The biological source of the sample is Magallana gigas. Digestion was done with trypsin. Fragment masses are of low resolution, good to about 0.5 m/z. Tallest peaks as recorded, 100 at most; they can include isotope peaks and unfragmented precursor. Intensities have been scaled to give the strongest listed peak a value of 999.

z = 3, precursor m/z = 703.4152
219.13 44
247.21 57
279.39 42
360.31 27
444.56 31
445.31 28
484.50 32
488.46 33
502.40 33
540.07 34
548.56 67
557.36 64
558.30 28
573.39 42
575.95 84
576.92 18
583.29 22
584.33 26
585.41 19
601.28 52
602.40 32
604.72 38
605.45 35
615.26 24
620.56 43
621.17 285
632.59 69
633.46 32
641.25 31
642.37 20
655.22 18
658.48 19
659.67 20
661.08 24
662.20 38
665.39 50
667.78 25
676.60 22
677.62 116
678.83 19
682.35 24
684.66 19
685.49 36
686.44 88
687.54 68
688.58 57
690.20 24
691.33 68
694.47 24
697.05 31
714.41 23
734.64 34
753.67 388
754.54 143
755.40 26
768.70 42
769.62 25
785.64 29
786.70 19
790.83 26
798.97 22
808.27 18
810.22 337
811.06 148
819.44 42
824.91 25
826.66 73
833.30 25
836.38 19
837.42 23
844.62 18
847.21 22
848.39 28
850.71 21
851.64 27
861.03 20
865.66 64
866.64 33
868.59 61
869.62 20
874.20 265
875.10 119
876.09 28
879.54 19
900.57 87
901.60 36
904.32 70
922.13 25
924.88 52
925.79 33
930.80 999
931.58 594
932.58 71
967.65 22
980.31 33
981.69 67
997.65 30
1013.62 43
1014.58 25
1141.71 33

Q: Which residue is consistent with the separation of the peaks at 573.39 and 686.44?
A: A residue mass of 113.08, that of leucine or isoleucine (L/I), matches the observed gap of 113.05.

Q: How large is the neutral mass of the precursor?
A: Taking the proton mass 1.00728 off the m/z and then multiplying by 3 gives 2107.224 Da.

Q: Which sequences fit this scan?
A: LREEILNVQLDVLEALIK
Posterior probability: 99%
Other contenders: none in contention

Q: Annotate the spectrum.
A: [(573.39, "y(5)"), (621.17, "y(11)^2"), (677.62, "y(12)^2"), (686.44, "y(6)"), (785.64, "y(7)"), (786.70, "y(7) isotope"), (900.57, "y(8)"), (901.60, "y(8) isotope"), (967.65, "b(8)"), (1013.62, "y(9)"), (1014.58, "y(9) isotope"), (1141.71, "y(10)")]

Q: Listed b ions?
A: b8.